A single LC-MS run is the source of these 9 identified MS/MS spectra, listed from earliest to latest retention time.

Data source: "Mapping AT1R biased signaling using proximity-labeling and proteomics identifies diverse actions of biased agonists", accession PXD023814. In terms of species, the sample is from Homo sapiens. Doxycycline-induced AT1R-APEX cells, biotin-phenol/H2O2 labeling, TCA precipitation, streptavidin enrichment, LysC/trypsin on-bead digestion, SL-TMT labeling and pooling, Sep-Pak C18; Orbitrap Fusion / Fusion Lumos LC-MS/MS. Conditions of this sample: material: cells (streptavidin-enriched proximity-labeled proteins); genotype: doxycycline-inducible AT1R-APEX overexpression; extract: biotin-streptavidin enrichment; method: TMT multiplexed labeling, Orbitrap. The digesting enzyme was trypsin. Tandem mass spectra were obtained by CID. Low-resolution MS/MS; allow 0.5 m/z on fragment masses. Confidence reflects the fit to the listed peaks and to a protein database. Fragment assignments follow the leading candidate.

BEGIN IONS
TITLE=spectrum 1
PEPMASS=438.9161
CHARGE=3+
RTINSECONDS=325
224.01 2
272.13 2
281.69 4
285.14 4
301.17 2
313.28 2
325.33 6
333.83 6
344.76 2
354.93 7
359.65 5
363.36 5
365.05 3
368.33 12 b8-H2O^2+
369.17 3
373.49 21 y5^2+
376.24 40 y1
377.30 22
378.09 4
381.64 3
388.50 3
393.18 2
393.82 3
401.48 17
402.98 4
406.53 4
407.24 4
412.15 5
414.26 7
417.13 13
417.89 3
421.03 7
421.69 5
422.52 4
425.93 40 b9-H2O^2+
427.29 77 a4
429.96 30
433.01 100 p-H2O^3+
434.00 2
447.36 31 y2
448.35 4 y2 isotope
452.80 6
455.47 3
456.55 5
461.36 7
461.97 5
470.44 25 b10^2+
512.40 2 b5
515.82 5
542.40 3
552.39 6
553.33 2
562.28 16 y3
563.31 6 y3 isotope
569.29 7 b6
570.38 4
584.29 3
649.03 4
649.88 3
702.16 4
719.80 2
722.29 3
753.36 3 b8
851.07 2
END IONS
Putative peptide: QRLGGGPSDAK[TMT6plex] (99%)
Theoretical neutral mass: 1313.7255 Da | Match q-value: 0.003 | Protein match: RAC-beta serine/threonine-protein kinase (AKT2, P31751) | Location: 391-401

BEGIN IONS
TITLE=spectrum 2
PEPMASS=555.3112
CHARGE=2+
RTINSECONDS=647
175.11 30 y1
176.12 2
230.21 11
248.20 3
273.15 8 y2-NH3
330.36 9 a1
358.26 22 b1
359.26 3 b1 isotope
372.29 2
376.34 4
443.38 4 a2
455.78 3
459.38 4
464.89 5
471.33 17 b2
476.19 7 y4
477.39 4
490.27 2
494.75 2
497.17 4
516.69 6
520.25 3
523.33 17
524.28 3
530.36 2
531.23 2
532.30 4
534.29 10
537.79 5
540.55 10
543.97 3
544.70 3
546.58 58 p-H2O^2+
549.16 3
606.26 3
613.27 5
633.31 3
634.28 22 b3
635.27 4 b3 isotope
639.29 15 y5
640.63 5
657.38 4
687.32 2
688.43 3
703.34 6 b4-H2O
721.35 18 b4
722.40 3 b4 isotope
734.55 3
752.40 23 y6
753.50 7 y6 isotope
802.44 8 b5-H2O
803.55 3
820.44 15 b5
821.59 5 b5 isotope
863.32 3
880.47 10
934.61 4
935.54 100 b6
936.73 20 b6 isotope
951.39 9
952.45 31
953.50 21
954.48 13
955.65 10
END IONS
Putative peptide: [TMT6plex]-QLYSVDR (99%)
Theoretical neutral mass: 1108.6080 Da | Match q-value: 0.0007 | Specificity: one end was not made by the enzyme

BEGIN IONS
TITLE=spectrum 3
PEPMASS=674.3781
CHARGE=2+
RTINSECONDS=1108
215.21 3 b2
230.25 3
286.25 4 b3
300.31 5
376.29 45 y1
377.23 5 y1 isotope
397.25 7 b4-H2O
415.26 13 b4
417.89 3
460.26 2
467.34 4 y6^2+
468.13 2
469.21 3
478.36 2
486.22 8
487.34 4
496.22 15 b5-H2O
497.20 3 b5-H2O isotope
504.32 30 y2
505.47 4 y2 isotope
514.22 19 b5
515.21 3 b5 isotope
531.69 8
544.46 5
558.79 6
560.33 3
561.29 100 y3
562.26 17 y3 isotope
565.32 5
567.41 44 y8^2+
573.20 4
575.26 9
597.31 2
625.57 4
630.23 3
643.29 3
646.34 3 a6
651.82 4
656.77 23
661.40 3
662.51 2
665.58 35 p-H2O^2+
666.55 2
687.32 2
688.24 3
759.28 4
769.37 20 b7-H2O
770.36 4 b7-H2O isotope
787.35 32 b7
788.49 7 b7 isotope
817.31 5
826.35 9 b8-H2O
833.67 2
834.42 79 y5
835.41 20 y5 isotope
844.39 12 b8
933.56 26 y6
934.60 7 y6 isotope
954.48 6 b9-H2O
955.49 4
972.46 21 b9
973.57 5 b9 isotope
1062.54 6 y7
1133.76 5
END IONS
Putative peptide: TLAEVC[Carbamidomethyl]LGQK[TMT6plex] (99%)
Theoretical neutral mass: 1346.7431 Da | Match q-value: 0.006 | Protein match: Desmoglein-2 (DSG2, Q14126) | Location: 835-844

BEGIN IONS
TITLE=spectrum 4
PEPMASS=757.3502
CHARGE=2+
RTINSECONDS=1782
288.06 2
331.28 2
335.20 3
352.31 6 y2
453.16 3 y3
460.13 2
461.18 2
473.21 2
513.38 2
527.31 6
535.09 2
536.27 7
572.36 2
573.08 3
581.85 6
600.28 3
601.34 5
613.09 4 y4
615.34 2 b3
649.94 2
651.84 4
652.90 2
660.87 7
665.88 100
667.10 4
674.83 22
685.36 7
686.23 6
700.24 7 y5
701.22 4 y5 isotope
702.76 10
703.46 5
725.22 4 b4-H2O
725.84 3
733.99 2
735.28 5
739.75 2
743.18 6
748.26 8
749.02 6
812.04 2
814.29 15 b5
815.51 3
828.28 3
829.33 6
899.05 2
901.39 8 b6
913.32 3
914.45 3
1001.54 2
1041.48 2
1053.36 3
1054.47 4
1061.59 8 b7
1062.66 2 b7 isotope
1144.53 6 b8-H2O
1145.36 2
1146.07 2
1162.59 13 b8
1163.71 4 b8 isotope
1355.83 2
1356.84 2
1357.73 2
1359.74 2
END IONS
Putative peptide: [TMT6plex]-QEQQASC[Carbamidomethyl]TWF (99%)
Theoretical neutral mass: 1512.6870 Da | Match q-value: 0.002 | Protein match: Peripheral plasma membrane protein CASK (CASK, O14936) | Location: 692-701 | Specificity: one end was not made by the enzyme

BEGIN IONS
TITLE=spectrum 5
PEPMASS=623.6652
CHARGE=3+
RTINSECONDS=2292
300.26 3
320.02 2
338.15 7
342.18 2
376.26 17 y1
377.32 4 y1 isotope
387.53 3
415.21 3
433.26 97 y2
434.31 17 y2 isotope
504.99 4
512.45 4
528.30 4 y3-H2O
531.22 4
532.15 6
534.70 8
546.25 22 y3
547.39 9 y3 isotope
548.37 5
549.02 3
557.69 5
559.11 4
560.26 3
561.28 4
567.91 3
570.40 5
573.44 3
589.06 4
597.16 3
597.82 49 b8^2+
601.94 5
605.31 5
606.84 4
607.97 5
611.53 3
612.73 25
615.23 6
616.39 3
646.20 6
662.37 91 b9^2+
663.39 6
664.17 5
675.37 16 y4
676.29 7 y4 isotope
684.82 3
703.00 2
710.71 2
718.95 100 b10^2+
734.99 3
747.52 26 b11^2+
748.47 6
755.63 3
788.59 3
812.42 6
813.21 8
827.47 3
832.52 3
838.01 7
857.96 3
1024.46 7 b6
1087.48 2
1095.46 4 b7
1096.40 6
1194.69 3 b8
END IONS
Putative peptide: [TMT6plex]-LEN[Deamidated]C[Carbamidomethyl]NYAVELGK[TMT6plex] (90%)
Theoretical neutral mass: 1867.9755 Da

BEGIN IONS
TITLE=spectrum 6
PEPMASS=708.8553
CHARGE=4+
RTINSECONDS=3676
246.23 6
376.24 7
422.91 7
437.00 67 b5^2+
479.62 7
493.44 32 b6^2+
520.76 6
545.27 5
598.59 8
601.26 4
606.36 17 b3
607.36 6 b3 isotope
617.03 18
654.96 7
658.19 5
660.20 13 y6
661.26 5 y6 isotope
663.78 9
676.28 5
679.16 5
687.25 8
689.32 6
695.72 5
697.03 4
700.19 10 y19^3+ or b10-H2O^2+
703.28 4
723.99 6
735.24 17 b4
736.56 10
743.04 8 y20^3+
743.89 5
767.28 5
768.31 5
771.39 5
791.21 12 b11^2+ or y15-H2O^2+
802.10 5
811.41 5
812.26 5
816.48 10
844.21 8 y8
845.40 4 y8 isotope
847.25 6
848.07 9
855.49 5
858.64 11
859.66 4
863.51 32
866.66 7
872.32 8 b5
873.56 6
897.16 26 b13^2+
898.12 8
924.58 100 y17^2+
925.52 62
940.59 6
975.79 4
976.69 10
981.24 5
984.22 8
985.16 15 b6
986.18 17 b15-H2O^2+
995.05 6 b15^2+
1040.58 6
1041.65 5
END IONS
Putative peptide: [TMT6plex]-FNDEHIPESPYLVPVIAPSDDAR with a sodium ion in place of a proton (+21.982 Da) (unlocalised) (90%)
Protein match: Filamin-B (FLNB, O75369) | Location: 2266-2288

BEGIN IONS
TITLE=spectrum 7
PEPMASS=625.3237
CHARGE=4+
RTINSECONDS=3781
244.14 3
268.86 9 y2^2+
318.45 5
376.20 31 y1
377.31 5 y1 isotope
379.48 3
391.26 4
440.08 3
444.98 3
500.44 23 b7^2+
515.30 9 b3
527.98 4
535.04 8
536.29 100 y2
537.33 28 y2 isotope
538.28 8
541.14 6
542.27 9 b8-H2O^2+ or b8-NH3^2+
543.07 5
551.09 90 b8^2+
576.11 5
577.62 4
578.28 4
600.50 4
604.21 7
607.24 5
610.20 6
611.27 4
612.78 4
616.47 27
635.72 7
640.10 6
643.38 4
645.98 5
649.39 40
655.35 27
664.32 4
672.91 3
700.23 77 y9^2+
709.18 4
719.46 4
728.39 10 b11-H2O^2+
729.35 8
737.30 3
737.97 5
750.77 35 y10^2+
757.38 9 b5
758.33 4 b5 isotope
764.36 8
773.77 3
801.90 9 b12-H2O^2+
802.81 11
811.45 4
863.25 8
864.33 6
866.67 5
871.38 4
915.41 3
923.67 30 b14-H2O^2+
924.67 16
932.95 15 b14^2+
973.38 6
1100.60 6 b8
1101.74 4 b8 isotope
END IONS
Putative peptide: [TMT6plex]-DGLLENQTPEFFQDVC[Carbamidomethyl]K[TMT6plex] (99%)
Theoretical neutral mass: 2497.2565 Da | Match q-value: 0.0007 | Protein match: Fatty acid synthase (FASN, P49327) | Location: 1977-1993

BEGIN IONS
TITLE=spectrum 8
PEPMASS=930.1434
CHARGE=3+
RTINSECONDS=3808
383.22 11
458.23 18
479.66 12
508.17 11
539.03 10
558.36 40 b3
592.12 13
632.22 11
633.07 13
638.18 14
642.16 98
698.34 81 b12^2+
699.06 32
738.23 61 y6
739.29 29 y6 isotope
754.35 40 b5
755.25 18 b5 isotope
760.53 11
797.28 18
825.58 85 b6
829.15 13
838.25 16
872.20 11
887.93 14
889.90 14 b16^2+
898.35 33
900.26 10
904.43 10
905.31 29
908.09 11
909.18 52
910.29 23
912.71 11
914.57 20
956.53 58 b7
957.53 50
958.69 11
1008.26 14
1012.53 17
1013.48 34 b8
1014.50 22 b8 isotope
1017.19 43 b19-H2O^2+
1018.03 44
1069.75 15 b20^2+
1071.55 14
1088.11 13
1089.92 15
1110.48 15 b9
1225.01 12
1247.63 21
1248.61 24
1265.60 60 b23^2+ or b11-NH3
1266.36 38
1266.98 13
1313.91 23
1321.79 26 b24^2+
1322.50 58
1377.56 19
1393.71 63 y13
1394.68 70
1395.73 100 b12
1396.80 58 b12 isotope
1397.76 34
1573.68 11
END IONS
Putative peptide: [TMT6plex]-TVQPVAMGPDGLPVDASSVSNNYIQ (90%)
Theoretical neutral mass: 2787.3952 Da | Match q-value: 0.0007 | Protein match: Catenin delta-1 (CTNND1, O60716) | Location: 152-176 | Specificity: one end was not made by the enzyme

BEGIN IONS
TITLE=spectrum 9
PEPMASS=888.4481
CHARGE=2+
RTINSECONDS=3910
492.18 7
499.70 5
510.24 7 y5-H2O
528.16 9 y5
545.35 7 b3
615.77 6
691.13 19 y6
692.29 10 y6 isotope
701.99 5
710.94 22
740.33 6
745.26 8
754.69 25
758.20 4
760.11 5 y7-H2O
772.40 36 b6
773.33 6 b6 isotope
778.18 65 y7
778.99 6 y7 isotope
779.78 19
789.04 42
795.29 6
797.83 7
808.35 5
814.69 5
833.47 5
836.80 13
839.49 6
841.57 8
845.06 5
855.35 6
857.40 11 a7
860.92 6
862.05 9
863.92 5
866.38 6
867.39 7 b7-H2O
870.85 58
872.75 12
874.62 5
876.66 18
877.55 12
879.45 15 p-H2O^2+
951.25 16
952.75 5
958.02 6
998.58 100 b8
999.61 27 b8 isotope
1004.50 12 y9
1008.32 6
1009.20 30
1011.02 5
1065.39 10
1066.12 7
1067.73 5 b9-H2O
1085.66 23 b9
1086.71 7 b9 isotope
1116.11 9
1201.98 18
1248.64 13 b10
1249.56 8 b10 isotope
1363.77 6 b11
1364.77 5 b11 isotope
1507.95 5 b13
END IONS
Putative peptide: [TMT6plex]-LSDGGLLLSYDGSSY (99%)
Theoretical neutral mass: 1774.8828 Da | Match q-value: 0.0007 | Protein match: Acetyl-CoA carboxylase 1 (ACACA, Q13085) | Location: 709-723 | Specificity: one end was not made by the enzyme